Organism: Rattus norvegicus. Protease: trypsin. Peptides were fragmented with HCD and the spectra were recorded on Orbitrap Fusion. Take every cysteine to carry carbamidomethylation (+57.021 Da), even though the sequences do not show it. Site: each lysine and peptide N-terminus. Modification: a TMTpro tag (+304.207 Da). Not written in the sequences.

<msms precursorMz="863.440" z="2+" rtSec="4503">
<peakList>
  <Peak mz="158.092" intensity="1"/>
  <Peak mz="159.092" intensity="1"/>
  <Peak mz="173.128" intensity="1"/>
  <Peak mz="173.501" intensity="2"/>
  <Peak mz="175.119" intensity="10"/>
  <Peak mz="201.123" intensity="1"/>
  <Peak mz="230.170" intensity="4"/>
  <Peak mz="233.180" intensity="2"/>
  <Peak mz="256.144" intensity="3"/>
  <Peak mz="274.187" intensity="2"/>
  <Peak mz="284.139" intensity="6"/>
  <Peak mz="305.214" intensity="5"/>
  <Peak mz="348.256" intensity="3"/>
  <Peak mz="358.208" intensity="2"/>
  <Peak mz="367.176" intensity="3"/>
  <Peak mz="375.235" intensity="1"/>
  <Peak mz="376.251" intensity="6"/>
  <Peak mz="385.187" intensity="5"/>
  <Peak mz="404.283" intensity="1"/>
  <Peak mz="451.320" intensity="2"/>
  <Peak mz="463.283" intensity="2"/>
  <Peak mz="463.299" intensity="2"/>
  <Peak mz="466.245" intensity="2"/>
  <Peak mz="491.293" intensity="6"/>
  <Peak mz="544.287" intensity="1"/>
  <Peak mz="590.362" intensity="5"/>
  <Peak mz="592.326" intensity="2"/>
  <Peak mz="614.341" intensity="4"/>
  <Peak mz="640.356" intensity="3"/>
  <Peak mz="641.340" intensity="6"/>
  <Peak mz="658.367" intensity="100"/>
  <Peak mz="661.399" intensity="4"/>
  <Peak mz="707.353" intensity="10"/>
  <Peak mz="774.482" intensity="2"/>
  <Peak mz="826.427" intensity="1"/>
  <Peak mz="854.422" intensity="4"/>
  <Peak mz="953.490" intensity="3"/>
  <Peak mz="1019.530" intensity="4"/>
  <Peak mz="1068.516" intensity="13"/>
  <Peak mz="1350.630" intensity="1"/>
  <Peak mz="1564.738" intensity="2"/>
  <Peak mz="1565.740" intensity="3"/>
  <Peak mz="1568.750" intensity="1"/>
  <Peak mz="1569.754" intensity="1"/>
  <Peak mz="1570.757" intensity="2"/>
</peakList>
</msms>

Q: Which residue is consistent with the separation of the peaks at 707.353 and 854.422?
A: The step is 147.069; phenylalanine (F) has residue mass 147.068 and matches it.

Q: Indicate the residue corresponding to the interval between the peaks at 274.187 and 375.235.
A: The interval measures 101.048 and matches threonine (T), residue mass 101.048.

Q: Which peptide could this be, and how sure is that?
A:
1) ASEDFVDPWTVR | 0.99

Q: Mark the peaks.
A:
mz,ion
158.092,y1-NH3
159.092,imm W
173.128,internal-TV-CO
175.119,y1
201.123,internal-TV
256.144,internal-PW-CO
274.187,y2
284.139,internal-PW
305.214,tag ion
348.256,a1
358.208,y3-NH3
367.176,internal-PWT-H2O
375.235,y3
376.251,b1
385.187,internal-PWT
463.283,b2
544.287,y4-NH3
592.326,b3
640.356,y5-H2O
641.340,y5-NH3
658.367,y5
707.353,b4
826.427,a5
854.422,b5
953.490,b6
1019.530,y8
1068.516,b7
1350.630,y11

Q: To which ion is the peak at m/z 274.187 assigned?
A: That's y2 at m/z 274.187, in other words the last 2 residues (VR), charge 1+.

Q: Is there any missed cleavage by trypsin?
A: No.